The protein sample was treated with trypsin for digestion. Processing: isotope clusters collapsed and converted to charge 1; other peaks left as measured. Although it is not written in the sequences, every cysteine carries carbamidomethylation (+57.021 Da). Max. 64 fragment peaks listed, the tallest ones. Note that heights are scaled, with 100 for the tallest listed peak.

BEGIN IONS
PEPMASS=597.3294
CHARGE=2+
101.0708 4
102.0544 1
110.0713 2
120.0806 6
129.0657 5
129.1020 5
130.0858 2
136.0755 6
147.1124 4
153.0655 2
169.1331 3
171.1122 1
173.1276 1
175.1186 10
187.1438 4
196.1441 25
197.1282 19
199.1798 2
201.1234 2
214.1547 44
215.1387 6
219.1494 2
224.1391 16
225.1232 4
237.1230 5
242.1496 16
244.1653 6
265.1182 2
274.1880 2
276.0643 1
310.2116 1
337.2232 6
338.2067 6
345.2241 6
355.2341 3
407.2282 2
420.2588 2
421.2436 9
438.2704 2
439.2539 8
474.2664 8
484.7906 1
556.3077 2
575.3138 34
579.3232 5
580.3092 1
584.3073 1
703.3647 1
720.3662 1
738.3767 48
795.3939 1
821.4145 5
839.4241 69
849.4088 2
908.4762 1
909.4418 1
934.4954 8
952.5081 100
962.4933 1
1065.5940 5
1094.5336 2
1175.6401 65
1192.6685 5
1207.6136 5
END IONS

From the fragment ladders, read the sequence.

The neutral mass calculated from the precursor m/z 597.3294 and charge 2+ is 1192.644 Da.

y ladder from the C-terminus, baseline water + proton = 19.018:
y1 175.1186: +156.1008 = R
y2 274.1880: +99.0694 = V
y3 345.2241: +71.0361 = A
y4 474.2664: +129.0423 = E
y5 575.3138: +101.0474 = T
y6 738.3767: +163.0629 = Y
y7 839.4241: +101.0474 = T
y8 952.5081: +113.0840 = L/I
y9 1065.5940: +113.0859 = L/I
From the last y ion up to MH+: 128.06 = Q

b series, N-terminal residue first, counted from a proton (1.007):
b2 242.1496: +241.1423 = possibly L/I + Q
b3 355.2341: +113.0845 = L/I

For the matched peptide, QILTYTEAVR, the calculated mass is 1192.645 Da. Caveat: nothing in these steps tells L from I.

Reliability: 0.99
Fragment assignments:
- 101.0708: a1
- 102.0544: immonium E
- 136.0755: immonium Y
- 171.1122: int AV
- 175.1186: y1
- 187.1438: int LT-CO
- 197.1282: int LT-H2O
- 214.1547: a2
- 215.1387: int LT
- 224.1391: b2-H2O
- 225.1232: b2-NH3
- 237.1230: int TY-CO
- 242.1496: b2
- 265.1182: int TY
- 274.1880: y2
- 337.2232: b3-H2O
- 338.2067: b3-NH3
- 345.2241: y3
- 355.2341: b3
- 438.2704: b4-H2O
- 439.2539: b4-NH3
- 474.2664: y4
- 575.3138: y5
- 703.3647: b6-NH3
- 720.3662: y6-H2O
- 738.3767: y6
- 821.4145: y7-H2O
- 839.4241: y7
- 934.4954: y8-H2O
- 952.5081: y8
- 1065.5940: y9